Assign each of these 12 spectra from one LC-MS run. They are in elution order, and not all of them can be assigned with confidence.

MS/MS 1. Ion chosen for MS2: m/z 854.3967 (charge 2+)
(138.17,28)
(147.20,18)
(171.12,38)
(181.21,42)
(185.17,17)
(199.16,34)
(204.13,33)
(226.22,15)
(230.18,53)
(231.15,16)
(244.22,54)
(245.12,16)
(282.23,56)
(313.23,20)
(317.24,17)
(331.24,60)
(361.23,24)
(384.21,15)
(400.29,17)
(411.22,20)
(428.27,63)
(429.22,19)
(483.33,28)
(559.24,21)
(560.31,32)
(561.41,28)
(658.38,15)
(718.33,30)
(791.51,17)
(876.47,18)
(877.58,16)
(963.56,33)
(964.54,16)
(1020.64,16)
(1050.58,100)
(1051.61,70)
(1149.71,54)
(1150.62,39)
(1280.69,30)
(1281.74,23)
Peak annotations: {"147.20": "y1", "171.12": "a2", "181.21": "b2-H2O", "199.16": "b2", "226.22": "y2-H2O", "244.22": "y2", "282.23": "b3-H2O", "313.23": "y3-H2O", "331.24": "y3", "400.29": "a4", "411.22": "b4-NH3", "428.27": "b4", "429.22": "b4 13C", "559.24": "b5", "560.31": "y5", "658.38": "b6", "718.33": "y7", "876.47": "y9", "963.56": "y10", "964.54": "y10 13C", "1050.58": "y11", "1051.61": "y11 13C", "1149.71": "y12", "1150.62": "y12 13C", "1280.69": "y13", "1281.74": "y13 13C"}
Best match: PTTQMVSSSASANDSPK
How sure: 99%
Mass error: +0.4 ppm | Protein: Proteasomal ubiquitin receptor ADRM1 homolog (413299, A0A7M7TFG4)

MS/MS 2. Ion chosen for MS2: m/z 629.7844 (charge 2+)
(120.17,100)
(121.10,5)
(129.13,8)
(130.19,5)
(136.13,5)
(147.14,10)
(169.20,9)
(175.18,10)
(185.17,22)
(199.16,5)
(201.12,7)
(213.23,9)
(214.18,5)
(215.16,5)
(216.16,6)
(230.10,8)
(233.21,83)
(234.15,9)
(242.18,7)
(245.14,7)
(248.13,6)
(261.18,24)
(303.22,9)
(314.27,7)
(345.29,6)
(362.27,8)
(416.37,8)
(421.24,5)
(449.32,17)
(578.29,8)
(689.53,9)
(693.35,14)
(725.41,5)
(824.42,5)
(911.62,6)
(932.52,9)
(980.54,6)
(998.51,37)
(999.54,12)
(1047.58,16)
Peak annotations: {"129.13": "y1-H2O", "147.14": "y1", "230.10": "y2-H2O", "233.21": "a2", "248.13": "y2", "261.18": "b2", "345.29": "y3-NH3", "362.27": "y3", "449.32": "y4", "578.29": "y5", "693.35": "y6", "824.42": "y7", "980.54": "y9-H2O", "998.51": "y9", "999.54": "y9 13C"}
Best match: FLSSMDESNTK
How sure: 99%
Mass error: -0.4 ppm | Protein: Hexamerin 70c (Hex70c, A0A8U1C2Y4) | Cleavage: one end was not made by the enzyme

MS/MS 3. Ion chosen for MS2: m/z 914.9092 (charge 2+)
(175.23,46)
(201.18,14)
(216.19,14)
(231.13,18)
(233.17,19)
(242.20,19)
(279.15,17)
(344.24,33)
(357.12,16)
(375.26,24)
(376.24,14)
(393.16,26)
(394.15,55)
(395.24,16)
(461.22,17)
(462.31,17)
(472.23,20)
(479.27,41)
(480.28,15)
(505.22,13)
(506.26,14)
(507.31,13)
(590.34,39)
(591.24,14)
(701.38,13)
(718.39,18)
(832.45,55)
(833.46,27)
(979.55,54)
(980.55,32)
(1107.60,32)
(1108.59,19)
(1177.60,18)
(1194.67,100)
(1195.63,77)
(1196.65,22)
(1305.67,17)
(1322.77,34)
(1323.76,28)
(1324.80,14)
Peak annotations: {"175.23": "y1", "279.15": "b2", "375.26": "y3", "394.15": "b3", "395.24": "b3 13C", "479.27": "a4", "507.31": "b4", "590.34": "y5", "591.24": "y5 13C", "701.38": "y6-NH3", "718.39": "y6", "832.45": "y7", "833.46": "y7 13C", "979.55": "y8", "980.55": "y8 13C", "1107.60": "y9", "1108.59": "y9 13C", "1177.60": "y10-NH3", "1194.67": "y10", "1195.63": "y10 13C", "1305.67": "y11-NH3", "1322.77": "y11", "1323.76": "y11 13C"}
Best match: YN(+0.98)DLQSQFNQSQAER
How sure: 98%
Mass error: +0.8 ppm | Protein: Lamin-C isoform X1 (LOC413222, A0A7M7IPV2)

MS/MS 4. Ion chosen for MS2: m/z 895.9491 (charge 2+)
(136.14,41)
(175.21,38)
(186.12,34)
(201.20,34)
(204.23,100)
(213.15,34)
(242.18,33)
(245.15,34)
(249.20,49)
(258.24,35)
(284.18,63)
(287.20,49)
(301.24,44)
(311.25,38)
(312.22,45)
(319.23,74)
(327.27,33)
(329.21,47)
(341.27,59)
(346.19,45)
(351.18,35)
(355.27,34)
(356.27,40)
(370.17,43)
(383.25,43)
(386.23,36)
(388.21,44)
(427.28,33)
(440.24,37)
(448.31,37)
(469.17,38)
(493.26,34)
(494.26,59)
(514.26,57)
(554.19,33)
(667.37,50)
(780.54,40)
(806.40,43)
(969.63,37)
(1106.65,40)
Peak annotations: {"136.14": "imm. Y", "204.23": "y2", "287.20": "b3", "301.24": "y3-H2O", "319.23": "y3", "388.21": "b4", "806.40": "y8", "969.63": "y9", "1106.65": "y10"}
Best match: TGQTVVVHYTGTLDN(+0.98)GK
How sure: 90%
Mass error: -0.6 ppm | Protein: peptidylprolyl isomerase (552115, A0A7M7IS49)

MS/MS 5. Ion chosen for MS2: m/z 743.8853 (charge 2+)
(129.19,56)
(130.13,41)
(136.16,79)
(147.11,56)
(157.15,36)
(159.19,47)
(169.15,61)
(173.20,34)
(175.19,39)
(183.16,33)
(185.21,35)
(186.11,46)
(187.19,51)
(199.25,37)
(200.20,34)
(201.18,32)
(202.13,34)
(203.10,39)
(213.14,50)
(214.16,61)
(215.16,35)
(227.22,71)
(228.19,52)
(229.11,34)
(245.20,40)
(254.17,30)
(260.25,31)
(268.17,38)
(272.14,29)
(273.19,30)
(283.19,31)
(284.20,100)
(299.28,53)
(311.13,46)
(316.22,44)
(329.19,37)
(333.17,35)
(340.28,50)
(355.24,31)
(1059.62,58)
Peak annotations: {"129.19": "a2 or y1-H2O", "147.11": "y1", "157.15": "b2", "186.11": "a3", "214.16": "b3", "260.25": "y2", "1059.62": "y9"}
Best match: VGGLTPEITDEDIK
How sure: 80%

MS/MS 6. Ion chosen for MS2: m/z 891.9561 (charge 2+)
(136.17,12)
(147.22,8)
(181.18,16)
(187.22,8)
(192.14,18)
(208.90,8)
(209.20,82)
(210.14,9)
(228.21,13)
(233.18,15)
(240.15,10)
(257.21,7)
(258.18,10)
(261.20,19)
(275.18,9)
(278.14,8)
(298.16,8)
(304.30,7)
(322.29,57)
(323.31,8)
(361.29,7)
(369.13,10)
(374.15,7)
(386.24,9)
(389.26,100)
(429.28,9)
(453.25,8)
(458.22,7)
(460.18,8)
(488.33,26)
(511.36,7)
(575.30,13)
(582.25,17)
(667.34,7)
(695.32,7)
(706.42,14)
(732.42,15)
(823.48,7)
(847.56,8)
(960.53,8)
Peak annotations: {"147.22": "y1", "181.18": "a2", "192.14": "b2-NH3", "209.20": "b2", "257.21": "y2-H2O", "258.18": "y2-NH3", "275.18": "y2", "304.30": "b3-H2O", "322.29": "b3", "386.24": "y3-H2O", "453.25": "b4", "582.25": "b5", "667.34": "a6", "695.32": "b6", "732.42": "y7", "823.48": "b7", "847.56": "y8", "960.53": "y9"}
Best match: AHIMEIQLN(+0.98)GGTIEQK
How sure: 98%
Mass error: -0.3 ppm | Protein: 60S ribosomal protein L3 (LOC552445, A0A7M7TG21)

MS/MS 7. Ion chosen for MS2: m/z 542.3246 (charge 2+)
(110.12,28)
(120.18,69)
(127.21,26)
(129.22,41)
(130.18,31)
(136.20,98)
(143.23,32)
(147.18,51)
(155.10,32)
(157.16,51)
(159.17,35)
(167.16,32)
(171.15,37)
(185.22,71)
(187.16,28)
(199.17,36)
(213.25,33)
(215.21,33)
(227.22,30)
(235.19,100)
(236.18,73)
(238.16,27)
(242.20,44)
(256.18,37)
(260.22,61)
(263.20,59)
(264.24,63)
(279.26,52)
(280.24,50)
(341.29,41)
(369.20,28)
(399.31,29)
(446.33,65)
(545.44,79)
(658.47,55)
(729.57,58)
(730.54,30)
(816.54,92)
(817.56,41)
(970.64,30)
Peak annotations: {"143.23": "a2", "147.18": "y1", "171.15": "b2", "242.20": "y2-H2O", "260.22": "y2", "446.33": "y4", "545.44": "y5", "658.47": "y6", "729.57": "y7", "730.54": "y7 13C", "816.54": "y8", "817.56": "y8 13C", "970.64": "y10"}
Best match: LGPSAIVGELK
How sure: 99%
Mass error: +1.0 ppm | Protein: Apolipophorins (LOC408961, A0A7M7SQ18) | Cleavage: one end was not made by the enzyme

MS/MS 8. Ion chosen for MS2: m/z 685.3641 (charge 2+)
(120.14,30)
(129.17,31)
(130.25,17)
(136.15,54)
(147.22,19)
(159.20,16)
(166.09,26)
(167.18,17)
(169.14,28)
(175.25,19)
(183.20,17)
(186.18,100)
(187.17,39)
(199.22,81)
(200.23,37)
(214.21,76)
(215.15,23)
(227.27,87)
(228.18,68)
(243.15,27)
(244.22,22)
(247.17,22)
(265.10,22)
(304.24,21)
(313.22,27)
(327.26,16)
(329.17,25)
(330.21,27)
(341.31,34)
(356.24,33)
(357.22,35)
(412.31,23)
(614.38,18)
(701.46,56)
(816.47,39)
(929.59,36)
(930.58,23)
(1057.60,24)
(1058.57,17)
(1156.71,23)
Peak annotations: {"159.20": "imm. W", "175.25": "y1", "186.18": "a2", "214.21": "b2", "313.22": "b3", "614.38": "y5", "701.46": "y6", "816.47": "y7", "929.59": "y8", "930.58": "y8 13C", "1057.60": "y9", "1058.57": "y9 13C", "1156.71": "y10"}
Best match: NVVQIDSPVWGR
How sure: 99%
Mass error: -1.0 ppm | Protein: Hexamerin 70b (Hex70b, Q6J4Q1) | Cleavage: one end was not made by the enzyme

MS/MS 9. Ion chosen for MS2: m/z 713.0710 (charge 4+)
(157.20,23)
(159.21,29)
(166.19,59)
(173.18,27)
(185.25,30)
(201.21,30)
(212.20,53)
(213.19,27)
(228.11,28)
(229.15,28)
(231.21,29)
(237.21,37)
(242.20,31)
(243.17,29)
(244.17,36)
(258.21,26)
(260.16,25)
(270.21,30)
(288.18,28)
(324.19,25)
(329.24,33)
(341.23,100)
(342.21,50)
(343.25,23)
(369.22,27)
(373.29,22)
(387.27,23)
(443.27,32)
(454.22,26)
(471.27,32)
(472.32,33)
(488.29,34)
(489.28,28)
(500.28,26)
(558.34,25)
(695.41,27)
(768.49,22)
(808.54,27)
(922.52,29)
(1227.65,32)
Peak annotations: {"157.20": "b2", "258.21": "b3", "329.24": "y2", "369.22": "b4-H2O", "387.27": "b4", "500.28": "b5", "922.52": "y7", "1227.65": "y10"}
Best match: VGTEIFPNEFTSGDGAPAHHDFGHFY
How sure: 90%
Mass error: +1.1 ppm | Protein: Beta-ureidopropionase (409250, A0A7M7R3H2) | Cleavage: one end was not made by the enzyme

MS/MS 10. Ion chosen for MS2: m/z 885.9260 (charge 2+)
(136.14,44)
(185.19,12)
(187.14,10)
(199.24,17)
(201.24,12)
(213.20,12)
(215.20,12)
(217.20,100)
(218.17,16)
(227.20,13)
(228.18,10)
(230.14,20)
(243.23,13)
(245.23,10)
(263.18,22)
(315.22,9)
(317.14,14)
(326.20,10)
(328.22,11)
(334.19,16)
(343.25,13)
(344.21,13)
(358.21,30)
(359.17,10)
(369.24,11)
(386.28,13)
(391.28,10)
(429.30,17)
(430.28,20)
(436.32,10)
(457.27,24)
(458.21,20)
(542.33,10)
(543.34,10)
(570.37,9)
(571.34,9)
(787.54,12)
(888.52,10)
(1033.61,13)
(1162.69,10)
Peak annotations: {"136.14": "y2-H2O++", "245.23": "b2-H2O", "263.18": "b2", "334.19": "b3", "369.24": "y3-NH3", "386.28": "y3", "787.54": "y7", "1033.61": "y9", "1162.69": "y10"}
Best match: FDAFQEFVSSNLPNR
How sure: 90%
Mass error: +0.1 ppm | Protein: Pre-mRNA-processing factor 39 (LOC408850, A0A7M7L979) | Cleavage: one end was not made by the enzyme

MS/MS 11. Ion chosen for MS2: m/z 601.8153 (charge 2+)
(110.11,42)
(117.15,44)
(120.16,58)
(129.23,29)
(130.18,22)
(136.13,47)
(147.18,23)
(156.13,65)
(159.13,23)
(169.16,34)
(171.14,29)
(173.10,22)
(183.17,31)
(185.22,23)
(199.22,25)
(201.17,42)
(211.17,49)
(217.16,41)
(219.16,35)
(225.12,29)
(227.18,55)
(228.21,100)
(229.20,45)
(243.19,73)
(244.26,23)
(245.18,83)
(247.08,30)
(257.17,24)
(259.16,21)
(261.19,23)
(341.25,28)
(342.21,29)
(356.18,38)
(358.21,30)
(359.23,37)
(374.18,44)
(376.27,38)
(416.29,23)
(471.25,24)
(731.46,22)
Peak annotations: {"110.11": "imm. H", "120.16": "imm. F", "156.13": "y1", "211.17": "b2-NH3", "225.12": "y2-H2O", "228.21": "b2", "243.19": "y2", "341.25": "b3-H2O", "342.21": "b3-NH3", "356.18": "y3", "359.23": "b3", "471.25": "y4", "731.46": "y6"}
Best match: VQMILFDLSH
How sure: 99%
Mass error: -0.4 ppm | Protein: Cob(I)yrinic acid a,c-diamide adenosyltransferase, mitochondrial (552180, A0A7M7TG02) | Cleavage: one end was not made by the enzyme

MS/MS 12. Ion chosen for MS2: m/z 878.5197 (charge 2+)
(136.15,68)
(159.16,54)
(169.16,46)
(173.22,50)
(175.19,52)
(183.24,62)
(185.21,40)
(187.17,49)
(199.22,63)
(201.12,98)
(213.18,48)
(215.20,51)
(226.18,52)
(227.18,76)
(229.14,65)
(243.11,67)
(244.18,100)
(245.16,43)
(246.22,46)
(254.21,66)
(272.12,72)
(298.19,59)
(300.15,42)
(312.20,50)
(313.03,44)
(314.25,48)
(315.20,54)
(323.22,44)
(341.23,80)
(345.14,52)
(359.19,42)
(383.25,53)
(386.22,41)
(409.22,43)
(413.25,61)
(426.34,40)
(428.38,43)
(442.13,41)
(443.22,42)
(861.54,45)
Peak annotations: {"173.22": "a2", "201.12": "b2", "226.18": "y2-H2O", "244.18": "y2 or a3", "254.21": "b3-H2O", "272.12": "b3", "341.23": "b4-H2O", "345.14": "y3", "359.19": "b4"}
Best match: EAASLLVSLLVSNLTPK at M+1
How sure: 45%

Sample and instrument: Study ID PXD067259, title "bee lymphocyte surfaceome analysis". Origin (species): Apis mellifera. Sample details: material: hemocytes; extract: cell-surface tryptic shaving peptides. Peptides were generated by digestion with trypsin. Instrument = Orbitrap Exploris 240; fragmentation = HCD. Low-resolution MS/MS; allow 0.5 m/z on fragment masses.